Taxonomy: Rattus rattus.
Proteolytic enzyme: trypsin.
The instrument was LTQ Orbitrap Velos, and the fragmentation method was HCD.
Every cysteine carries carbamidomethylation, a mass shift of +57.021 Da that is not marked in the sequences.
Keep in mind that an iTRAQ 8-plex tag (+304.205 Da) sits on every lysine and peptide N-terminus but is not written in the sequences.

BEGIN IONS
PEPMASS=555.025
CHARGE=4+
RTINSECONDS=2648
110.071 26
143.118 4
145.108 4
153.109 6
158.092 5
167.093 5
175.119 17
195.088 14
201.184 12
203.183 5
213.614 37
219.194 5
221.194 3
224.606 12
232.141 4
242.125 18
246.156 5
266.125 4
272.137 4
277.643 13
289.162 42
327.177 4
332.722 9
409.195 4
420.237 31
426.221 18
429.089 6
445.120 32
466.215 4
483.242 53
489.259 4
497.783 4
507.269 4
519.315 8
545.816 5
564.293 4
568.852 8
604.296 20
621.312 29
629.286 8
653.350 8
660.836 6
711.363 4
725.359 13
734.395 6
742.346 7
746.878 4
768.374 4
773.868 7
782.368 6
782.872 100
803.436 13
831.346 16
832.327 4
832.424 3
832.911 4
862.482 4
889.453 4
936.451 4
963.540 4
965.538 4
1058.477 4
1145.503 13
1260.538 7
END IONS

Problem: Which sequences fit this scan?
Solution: DSGGISDRDLEDVAGHGGR - 99%

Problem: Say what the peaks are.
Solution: b12 2+ at 782.87; y5 at 483.24; y3 at 289.16; y4 2+ at 213.61; b1 at 420.24; b4 at 621.31; H immonium at 110.07; b9 2+ at 604.30; y5 2+ at 242.13; y4 at 426.22; y1 at 175.12; internal GH at 195.09; b11 2+ at 725.36; y6 2+ at 277.64; y7 at 653.35; b12-H2O 2+ at 773.87; y14 2+ at 742.35; b10 2+ at 660.84; b5 at 734.40; y1-NH3 at 158.09; internal GH-CO at 167.09; b3 at 564.29; b7 at 936.45; internal AGH at 266.13; y8 at 768.37; y2 at 232.14; y3-NH3 at 272.14; y7 2+ at 327.18; y4-NH3 at 409.20; b2-H2O at 489.26; b2 at 507.27